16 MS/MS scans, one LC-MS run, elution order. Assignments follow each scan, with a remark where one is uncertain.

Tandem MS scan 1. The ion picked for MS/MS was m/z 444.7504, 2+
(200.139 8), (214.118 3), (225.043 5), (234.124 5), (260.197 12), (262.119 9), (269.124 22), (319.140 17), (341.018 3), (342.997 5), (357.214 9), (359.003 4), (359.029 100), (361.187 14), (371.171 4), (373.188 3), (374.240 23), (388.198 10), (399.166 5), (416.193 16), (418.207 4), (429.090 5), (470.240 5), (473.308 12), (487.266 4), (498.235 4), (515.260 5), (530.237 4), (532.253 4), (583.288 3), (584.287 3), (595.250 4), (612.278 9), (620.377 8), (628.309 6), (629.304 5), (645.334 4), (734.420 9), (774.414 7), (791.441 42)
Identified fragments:
y2 +IK	260.197
y3 +N	374.240
y4 +V	473.308
y5 +F	620.377
y6 +N	734.420
y7 +G	791.441
b3 +PGN	269.124
b4 +F	416.193
b5 +V	515.260
b6 +N	629.304
y3-NH3	357.214
y7-NH3	774.414
b4-NH3	399.166
b5-NH3	498.235
b6-NH3	612.278
a4	388.198
a5	487.266
internal VN	214.118
internal NF-CO	234.124
internal NF	262.119
internal GNF	319.140
internal NFV	361.187
internal GNFV	418.207
Assignment: PGNFVNIK
Estimated confidence: very high, 99%
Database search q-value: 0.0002
Residues the ladder does not order: I7-K8

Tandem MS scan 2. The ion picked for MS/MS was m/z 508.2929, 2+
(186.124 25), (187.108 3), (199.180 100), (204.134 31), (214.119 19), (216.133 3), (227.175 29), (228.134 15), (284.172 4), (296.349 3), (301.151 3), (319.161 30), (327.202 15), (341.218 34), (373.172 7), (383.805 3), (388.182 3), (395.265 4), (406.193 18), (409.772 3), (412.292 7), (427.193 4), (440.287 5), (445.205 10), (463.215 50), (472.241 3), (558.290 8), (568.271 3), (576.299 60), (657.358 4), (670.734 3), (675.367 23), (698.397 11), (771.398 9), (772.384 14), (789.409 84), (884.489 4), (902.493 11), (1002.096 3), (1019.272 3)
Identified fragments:
y2 +GK	204.134
y3 +N(deam)	319.161
y4 +S	406.193
y5 +G	463.215
y6 +L	576.299
y7 +V	675.367
y8 +N	789.409
y9 +I	902.493
b2 +II	227.175
b3 +N	341.218
b4 +V	440.287
y2-H2O	186.124
y2-NH3	187.108
y3-H2O	301.151
y4-H2O	388.182
y5-H2O	445.205
y6-H2O	558.290
y7-H2O	657.358
y8-H2O	771.398
y8-NH3	772.384
y9-H2O	884.489
a2	199.180
a4	412.292
internal NV	214.119
internal IN	228.134
internal INV	327.202
internal LGSN(deam)	373.172
Assignment: IINVLGSN(deam)GK
Estimated confidence: very high, 99%
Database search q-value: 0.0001
Residues the ladder does not order: G9-K10

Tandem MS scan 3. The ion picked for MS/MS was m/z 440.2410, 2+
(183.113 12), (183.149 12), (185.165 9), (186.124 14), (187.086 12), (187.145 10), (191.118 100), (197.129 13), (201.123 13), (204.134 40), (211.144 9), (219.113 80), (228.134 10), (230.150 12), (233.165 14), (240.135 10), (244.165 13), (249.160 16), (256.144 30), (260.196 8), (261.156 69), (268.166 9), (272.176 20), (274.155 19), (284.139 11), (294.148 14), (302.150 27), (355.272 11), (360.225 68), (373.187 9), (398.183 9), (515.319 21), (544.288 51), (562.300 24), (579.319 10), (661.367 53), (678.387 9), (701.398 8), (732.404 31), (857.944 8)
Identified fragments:
y2 +GK	204.134
y3 +G	261.156
y4 +V	360.225
y5 +W(ox)	562.300
y6 +V	661.367
y7 +A	732.404
b2 +FA	219.113
y2-H2O	186.124
a2	191.118
internal VW(ox)-CO	274.155
internal VW(ox)	302.150
internal AVW(ox)	373.187
Assignment: FAVW(ox)VGGK
Estimated confidence: high, 90%
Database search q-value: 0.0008
Residues the ladder does not order: G7-K8

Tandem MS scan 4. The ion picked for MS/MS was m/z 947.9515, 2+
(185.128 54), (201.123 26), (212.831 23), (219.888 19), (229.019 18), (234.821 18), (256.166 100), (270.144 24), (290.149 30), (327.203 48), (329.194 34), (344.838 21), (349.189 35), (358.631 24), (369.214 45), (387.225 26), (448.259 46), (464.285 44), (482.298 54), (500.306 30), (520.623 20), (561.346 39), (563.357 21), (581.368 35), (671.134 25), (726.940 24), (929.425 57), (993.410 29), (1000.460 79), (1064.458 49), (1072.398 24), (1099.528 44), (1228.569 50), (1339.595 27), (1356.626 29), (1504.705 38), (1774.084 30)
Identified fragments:
y9	1064.458
b2 +AL	185.128
b3 +A	256.166
b4 +A	327.203
y3-CH4SO	329.194
y8-CH4SO	929.425
y9-CH4SO	1000.460
y10-CH4SO	1099.528
y11-CH4SO	1228.569
y12-CH4SO	1356.626
internal AAF	290.149
Assignment: ALAAFQEVAGYQHDM(ox)AR isolated at M+1
Estimated confidence: high, 85%
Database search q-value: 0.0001
Residues the ladder does not order: A1-L2, F5-V8, A9-R17

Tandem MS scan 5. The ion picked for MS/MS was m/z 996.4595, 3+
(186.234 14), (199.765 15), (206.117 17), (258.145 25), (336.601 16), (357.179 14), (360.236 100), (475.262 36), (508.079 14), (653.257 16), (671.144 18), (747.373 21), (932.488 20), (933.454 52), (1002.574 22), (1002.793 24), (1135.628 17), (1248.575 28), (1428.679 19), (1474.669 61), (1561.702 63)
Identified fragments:
y3 +GKR	360.236
y4 +N(deam)	475.262
y7 +NSA	747.373
y8 +W	933.454
y10 +WE	1248.575
y12 +PE	1474.669
y13 +S	1561.702
internal GIS	258.145
Assignment: VGISSADASSTSYTVSPEWEWNSAN(deam)GKR
Estimated confidence: high, 85%
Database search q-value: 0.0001
Residues the ladder does not order: V1-V15, P17-E18, W19-E20, N22-A24, G26-R28

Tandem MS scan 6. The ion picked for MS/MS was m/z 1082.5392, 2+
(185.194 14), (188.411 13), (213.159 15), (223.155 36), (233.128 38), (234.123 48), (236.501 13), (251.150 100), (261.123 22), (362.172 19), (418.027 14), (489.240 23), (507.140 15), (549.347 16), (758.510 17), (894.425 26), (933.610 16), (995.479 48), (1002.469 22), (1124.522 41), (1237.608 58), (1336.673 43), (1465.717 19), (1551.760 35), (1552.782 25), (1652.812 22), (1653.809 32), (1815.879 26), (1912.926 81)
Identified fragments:
y5	489.240
y8 +YLE	894.425
y9 +T	995.479
y10 +E	1124.522
y11 +L	1237.608
y12 +V	1336.673
y14 +SQ	1551.760
y15 +T	1652.812
y16 +Y	1815.879
y17 +P	1912.926
b2 +LH	251.150
a2	223.155
internal VL	213.159
internal PY-CO	233.128
internal PY	261.123
internal PYT	362.172
y15 iso1	1653.809
Assignment: LHPYTSQVLETYLEAAGDR isolated at M+1
Estimated confidence: very high, 99%
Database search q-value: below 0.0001
Residues the ladder does not order: L1-H2, S6-Q7, Y12-E14, A15-R19

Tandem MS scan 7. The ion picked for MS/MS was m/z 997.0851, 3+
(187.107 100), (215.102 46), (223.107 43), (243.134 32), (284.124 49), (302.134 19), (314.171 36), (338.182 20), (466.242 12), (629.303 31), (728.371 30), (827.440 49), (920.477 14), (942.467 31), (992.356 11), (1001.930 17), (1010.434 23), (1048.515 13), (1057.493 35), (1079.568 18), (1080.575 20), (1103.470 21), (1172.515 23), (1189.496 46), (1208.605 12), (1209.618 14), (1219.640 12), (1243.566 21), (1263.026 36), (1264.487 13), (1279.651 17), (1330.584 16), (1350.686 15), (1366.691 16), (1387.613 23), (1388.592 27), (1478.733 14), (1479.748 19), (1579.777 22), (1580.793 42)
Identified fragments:
y2 +YR	338.182
y3 +Q	466.242
y4 +Y	629.303
y5 +V	728.371
y6 +V	827.440
y7 +D	942.467
y8 +D	1057.493
y9 +D	1172.515
y10 +A	1243.566
y11 +S	1330.584
y12 +G	1387.613
y19^2	1103.470
y21^2 +GD	1189.496
y22^2 +F	1263.026
b2 +DV	215.102
b3 +S	302.134
b9	992.356
b3-H2O	284.124
a2	187.107
internal DVV	314.171
Assignment: DVSYFGDADQFSFTGSADDDVVYQYR with a sodium ion in place of a proton (+21.982 Da); the site is not settled
Estimated confidence: high, 90%

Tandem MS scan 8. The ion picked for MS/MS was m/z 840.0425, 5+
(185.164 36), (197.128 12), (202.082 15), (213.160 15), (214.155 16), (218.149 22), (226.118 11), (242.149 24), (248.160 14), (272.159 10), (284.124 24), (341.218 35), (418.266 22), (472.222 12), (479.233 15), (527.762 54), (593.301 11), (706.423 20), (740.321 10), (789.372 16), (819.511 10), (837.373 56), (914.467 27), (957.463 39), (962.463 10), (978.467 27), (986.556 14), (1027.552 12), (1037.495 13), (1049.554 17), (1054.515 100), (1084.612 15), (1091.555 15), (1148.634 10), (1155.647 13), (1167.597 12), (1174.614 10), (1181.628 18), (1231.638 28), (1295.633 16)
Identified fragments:
y2 +AK	218.149
y7	789.372
y9 +PA	957.463
y9^2	479.233
y10 +P	1054.515
y10^2	527.762
y11 +I	1167.597
b2 +VL	213.160
b3 +Q	341.218
y10-NH3	1037.495
a2	185.164
precursor^4	1049.554
internal SN	202.082
internal LQ-CO	214.155
internal LQ	242.149
internal PAD	284.124
internal PPANNV	593.301
Assignment: VLQISDSNKVAM(ox)PADWPNNLLIKDHVIIPPANNVEDAK isolated at M+1
Estimated confidence: low, 40%
Other candidates: VLQISDSNKVAMPADW(ox)PNNLLIKDHVIIPPANNVEDAK isolated at M+1, very low, 10%
The fragments leave the site open.

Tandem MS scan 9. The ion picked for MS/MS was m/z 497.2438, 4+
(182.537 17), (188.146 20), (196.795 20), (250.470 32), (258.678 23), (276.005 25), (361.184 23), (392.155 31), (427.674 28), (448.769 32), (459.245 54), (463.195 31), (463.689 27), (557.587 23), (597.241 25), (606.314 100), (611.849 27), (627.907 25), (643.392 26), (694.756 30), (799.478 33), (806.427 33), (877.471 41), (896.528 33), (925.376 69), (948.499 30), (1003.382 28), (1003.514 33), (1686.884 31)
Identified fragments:
y3 +HFR	459.245
y4 +F	606.314
y6 +SI	806.427
y7 +A	877.471
y8 +A	948.499
b6	597.241
b8^2 +AD	392.155
b9^2 +A	427.674
b10 +A	925.376
b10^2	463.195
Assignment: GFTD(-h2o)GHADAALAASIFHFR
Estimated confidence: very low, 35%
Other candidates: GFT(-h2o)DGHADAALAASIFHFR, very low, 35%; GFTDGHAD(-h2o)AALAASIFHFR, very low, 15%
The fragments leave the site open.

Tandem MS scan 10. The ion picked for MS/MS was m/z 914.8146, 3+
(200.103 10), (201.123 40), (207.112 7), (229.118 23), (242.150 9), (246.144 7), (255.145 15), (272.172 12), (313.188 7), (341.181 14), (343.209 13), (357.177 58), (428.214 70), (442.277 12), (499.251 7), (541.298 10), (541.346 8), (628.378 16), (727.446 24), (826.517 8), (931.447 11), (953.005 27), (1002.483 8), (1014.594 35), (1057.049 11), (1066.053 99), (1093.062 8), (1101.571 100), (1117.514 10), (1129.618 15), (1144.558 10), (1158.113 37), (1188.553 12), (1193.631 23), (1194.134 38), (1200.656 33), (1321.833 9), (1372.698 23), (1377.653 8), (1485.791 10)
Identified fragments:
y2 +PR	272.172
y3 +A	343.209
y4 +V	442.277
y5 +V	541.346
y6 +S	628.378
y7 +V	727.446
y8 +V	826.517
y10 +TS	1014.594
y11 +D	1129.618
y12 +A	1200.656
y14 +GD	1372.698
y15 +L	1485.791
y21^2	1066.053
y22^2 +A	1101.571
y23^2 +I	1158.113
y24^2 +A	1193.631
b2 +DL	229.118
b3 +Q	357.177
b4 +A	428.214
b5 +I	541.298
b11	1144.558
y2-NH3	255.145
y21-H2O^2	1057.049
y22-NH3^2	1093.062
a2	201.123
internal QA	200.103
internal LQ	242.150
internal LQA	313.188
y24^2 iso1	1194.134
Assignment: DLQAIAPEGVQILGDADTSVVSVVAPR, carrying a sodium ion in place of a proton (+21.982 Da) at an undetermined site
Estimated confidence: high, 90%

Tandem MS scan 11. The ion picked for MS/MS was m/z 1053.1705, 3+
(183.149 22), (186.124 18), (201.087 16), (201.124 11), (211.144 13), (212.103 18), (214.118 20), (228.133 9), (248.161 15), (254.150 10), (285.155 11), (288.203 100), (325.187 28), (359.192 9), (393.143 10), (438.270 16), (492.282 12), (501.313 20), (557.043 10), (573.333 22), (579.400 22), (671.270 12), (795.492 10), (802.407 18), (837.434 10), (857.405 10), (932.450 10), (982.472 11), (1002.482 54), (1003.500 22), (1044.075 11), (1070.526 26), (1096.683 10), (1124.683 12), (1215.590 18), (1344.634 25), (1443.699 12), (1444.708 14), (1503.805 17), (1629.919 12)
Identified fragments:
y2 +IR	288.203
y5 +VAD	573.333
y7 +ND	802.407
y9 +AE	1002.482
y11 +NV	1215.590
y12 +E	1344.634
y13 +V	1443.699
b2 +NP	212.103
b3 +I	325.187
b4 +L	438.270
b10	1070.526
b5-NH3	492.282
b9-NH3	982.472
internal PI-CO	183.149
internal NV-CO	186.124
internal AE	201.087
internal PI	211.144
internal NV	214.118
internal NVA	285.155
y13 iso1	1444.708
Assignment: NPILAFDNNAWAAEN(deam)AVENVAENDVADIR isolated at M+1
Estimated confidence: low, 50%
Other candidates: NPILAFDNNAWAAENAVENVAENDVADIR isolated at M+2, very low, 35%
Either deamidation, or the instrument picked a heavier isotope.

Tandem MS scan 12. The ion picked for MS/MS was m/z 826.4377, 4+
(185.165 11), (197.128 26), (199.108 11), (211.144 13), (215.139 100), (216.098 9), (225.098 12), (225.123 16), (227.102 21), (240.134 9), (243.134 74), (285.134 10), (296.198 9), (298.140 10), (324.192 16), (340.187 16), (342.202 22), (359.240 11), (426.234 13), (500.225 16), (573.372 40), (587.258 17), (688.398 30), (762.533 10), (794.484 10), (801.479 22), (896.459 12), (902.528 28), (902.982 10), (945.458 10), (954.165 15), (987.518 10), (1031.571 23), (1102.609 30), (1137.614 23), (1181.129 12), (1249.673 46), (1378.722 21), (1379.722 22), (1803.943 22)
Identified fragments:
y3 +AIR	359.240
y5 +TI	573.372
y6 +D	688.398
y7 +L	801.479
y8 +T	902.528
y9 +E	1031.571
y10 +A	1102.609
y11 +F	1249.673
y12 +E	1378.722
y16	1803.943
b2 +EL	243.134
b3 +V	342.202
b2-H2O	225.123
b3-H2O	324.192
a2	215.139
internal PL	211.144
internal SGA	216.098
internal HS	225.098
internal FH	285.134
internal PAE	298.140
internal KPAE	426.234
y12 iso1	1379.722
Assignment: ELVVSGAFHSPLMKPAEKEFAETLDTIAIR isolated at M+3
Estimated confidence: high, 90%
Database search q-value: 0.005
Residues the ladder does not order: E1-L2, V4-K14, P15-K18, T26-I27, A28-R30

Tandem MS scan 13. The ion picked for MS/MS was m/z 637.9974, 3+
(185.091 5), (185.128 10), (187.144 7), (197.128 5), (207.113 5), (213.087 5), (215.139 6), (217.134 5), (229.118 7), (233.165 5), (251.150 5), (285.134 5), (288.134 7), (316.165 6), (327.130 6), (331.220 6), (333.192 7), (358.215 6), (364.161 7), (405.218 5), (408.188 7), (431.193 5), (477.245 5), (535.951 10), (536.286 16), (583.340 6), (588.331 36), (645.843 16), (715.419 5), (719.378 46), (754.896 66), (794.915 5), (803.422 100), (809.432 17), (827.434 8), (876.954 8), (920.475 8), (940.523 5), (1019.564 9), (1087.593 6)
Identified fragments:
y2 +RR	331.220
y6	715.419
y6^2	358.215
y10^2	588.331
y11^2 +D	645.843
y12^2 +F	719.378
y13^2 +A	754.896
y14^2 +P	803.422
y14^3	535.951
y15^2 +F	876.954
y16^2 +S	920.475
y7-NH3	827.434
y8-NH3	940.523
y9-NH3	1087.593
y14-NH3^2	794.915
b3-H2O	288.134
internal AL	185.128
internal FPA	316.165
internal PAFD	431.193
y14^3 iso1	536.286
Assignment: ASFPAFDAFLEALAERR isolated at M+1
Estimated confidence: very high, 99%
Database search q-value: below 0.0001
Residues the ladder does not order: A8-E11, A12-E15

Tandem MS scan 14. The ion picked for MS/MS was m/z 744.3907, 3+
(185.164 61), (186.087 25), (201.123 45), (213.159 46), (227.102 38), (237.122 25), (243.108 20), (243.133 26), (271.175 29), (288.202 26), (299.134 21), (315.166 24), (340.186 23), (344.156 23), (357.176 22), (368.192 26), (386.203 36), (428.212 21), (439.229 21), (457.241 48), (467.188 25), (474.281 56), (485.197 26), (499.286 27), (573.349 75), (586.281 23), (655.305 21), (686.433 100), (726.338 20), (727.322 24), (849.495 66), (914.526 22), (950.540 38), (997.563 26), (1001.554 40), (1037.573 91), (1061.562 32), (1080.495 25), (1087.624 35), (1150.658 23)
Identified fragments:
y2 +LR	288.202
y3 +W	474.281
y4 +V	573.349
y5 +L	686.433
y6 +Y	849.495
y7 +T	950.540
y8 +S	1037.573
y9 +L	1150.658
b2 +IV	213.159
b9	1080.495
y2-NH3	271.175
a2	185.164
internal LS	201.123
internal NQ	243.108
Assignment: IVEYNQFDALSTYLVWLR isolated at M+1
Estimated confidence: very high, 99%
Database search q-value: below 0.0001
Residues the ladder does not order: I1-V2, E3-A9, L17-R18

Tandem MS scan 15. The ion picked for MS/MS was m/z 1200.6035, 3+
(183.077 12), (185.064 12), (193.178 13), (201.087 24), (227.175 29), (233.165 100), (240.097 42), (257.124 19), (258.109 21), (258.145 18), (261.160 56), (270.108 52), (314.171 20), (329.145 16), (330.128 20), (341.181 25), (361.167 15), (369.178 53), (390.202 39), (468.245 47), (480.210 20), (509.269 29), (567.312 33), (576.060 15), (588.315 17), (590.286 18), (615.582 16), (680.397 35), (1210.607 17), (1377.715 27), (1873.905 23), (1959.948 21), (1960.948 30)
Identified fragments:
y4	509.269
y10	1210.607
y17	1873.905
y18 +S	1960.948
b2 +FI	261.160
b3 +E	390.202
b5 +AE	590.286
y2-NH3	258.145
y8-H2O^2	468.245
a2	233.165
internal EA-H2O	183.077
internal EA	201.087
internal LL	227.175
internal EQ-H2O	240.097
internal QQ	257.124
internal EQ	258.109
internal PGD	270.108
internal IEA	314.171
internal AEQ	329.145
internal EAE	330.128
internal PGDV	369.178
internal PGDVVV	567.312
Assignment: FIEAEQQPGDVVVLLSN(deam)GSFSGLKEMLAESFQK isolated at M+1
Estimated confidence: low, 55%

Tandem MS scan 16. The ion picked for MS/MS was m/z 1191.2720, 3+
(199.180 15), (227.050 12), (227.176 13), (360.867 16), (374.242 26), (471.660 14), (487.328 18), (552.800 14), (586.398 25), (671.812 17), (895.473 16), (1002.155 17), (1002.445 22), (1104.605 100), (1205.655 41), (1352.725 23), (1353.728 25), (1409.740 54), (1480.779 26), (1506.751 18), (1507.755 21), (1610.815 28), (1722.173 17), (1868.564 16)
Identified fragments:
y10	1104.605
y11 +T	1205.655
y12 +F	1352.725
y13 +G	1409.740
y14 +A	1480.779
b2 +IL	227.176
b3 +F	374.242
b4 +L	487.328
b5 +V	586.398
b15	1506.751
a2	199.180
y12 iso1	1353.728
b15 iso1	1507.755
Assignment: ILFLVGGEGGFTDAEVADAVEAGFTPLSFGESVLR isolated at M+1
Estimated confidence: high, 90%
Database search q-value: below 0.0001
Residues the ladder does not order: G6-E15, V16-E21, P26-R35

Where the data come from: The sample was obtained from Chlorobaculum tepidum TLS. Experimental condition: material: whole cell lysate; time: 40 hours post incubation. Peptides were produced with trypsin as the protease. Peptides were fragmented with HCD.